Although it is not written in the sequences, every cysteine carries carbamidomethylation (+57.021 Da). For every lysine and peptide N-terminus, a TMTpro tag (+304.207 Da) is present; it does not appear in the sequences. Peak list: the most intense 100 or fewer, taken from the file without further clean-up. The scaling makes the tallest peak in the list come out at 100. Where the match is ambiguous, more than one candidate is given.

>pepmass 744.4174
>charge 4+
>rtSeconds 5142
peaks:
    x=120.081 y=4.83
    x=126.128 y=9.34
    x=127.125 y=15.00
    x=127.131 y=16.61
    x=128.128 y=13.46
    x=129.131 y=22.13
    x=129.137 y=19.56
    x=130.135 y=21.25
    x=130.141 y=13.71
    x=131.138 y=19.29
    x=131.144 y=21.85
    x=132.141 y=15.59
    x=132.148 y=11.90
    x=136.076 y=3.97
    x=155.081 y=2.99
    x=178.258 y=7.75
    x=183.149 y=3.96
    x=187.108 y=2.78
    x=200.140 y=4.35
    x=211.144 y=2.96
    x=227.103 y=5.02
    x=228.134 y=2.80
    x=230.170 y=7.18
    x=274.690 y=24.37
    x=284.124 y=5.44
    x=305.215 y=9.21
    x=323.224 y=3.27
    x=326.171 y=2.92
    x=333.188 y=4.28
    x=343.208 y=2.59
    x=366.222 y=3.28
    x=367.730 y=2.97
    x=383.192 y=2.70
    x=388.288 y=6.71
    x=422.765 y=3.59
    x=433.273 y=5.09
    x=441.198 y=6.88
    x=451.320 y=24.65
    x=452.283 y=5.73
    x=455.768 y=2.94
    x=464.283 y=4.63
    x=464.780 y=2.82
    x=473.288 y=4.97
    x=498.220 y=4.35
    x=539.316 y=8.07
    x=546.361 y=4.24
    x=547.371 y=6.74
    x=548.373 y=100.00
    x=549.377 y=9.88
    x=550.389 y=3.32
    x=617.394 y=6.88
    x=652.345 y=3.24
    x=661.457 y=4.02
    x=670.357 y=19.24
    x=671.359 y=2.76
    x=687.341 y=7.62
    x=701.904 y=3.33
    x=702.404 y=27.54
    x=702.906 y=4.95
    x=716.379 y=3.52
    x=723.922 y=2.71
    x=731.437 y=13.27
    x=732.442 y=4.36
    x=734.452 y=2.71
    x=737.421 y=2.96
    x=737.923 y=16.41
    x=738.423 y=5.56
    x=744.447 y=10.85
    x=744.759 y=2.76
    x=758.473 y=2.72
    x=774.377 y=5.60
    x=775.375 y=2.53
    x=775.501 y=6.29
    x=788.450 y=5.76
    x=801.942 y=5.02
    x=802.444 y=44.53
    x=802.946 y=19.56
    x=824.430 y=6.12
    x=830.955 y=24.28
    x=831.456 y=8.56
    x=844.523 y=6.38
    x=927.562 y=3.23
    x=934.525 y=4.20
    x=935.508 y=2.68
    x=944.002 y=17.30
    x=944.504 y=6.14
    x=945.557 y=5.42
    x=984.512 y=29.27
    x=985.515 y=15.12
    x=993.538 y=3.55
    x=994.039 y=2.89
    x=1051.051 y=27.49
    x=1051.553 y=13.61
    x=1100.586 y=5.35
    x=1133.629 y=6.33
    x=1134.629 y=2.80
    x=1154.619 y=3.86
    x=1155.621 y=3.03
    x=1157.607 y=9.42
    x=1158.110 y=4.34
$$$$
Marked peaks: 451.320 y1; 548.373 y2; 274.690 y2^2; 661.457 y3; 775.501 y4; 452.283 b1; 539.316 b2; 670.357 b3; 824.430 b5; 702.404 b7^2; 737.923 b8^2; 802.444 b9^2; 830.955 b10^2; 944.002 b12^2; 993.538 b13^2; 1051.051 b14^2; 1100.586 b15^2; 1157.607 b16^2; 758.473 y4-17; 652.345 b3-18; 155.081 PG internal; 183.149 LP-28 internal; 200.140 NL-28 internal; 211.144 LP internal; 227.103 PE internal; 228.134 NL internal; 284.124 EGP internal; 326.171 PEV internal; 383.192 GPEV internal; 441.198 PEVD internal; 734.452 PGFK internal; 120.081 immonium F; 305.215 tag ion; 126.128 reporter ion; 127.125 reporter ion; 127.131 reporter ion; 128.128 reporter ion; 129.131 reporter ion; 129.137 reporter ion; 130.135 reporter ion; 130.141 reporter ion; 131.138 reporter ion; 131.144 reporter ion; 132.141 reporter ion; 132.148 reporter ion; 549.377 y2 iso1; 671.359 b3 iso1; 702.906 b7^2 iso1; 738.423 b8^2 iso1; 802.946 b9^2 iso1; 831.456 b10^2 iso1; 944.504 b12^2 iso1; 994.039 b13^2 iso1; 1051.553 b14^2 iso1; 1158.110 b16^2 iso1
Peptide: FSMPGFKAEGPEVDVNLPK
Confidence: 0.99
Modifications: only the fixed ones
Molecular formula: C118[13C]21H219N25[15N]6O37S
Theoretical neutral mass: 2973.6456 Da
Mass error: -1.7 ppm
Share of listed intensity explained: 74%
Bonds covered: 15 of 18
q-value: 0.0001
Source protein: AHNAK nucleoprotein (Ahnak, E9Q616)
Taxon: Mus musculus
Measured neutral mass: 2973.640 Da
Order not shown by the fragments: P4-G5, F6-K7, P11-E12

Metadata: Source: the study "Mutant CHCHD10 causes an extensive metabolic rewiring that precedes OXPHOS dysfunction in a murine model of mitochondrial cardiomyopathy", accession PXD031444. Sample organism: Mus musculus. Sample details: material: heart. Protease used: trypsin. Mass spectrometer Orbitrap Fusion Lumos, fragmentation HCD.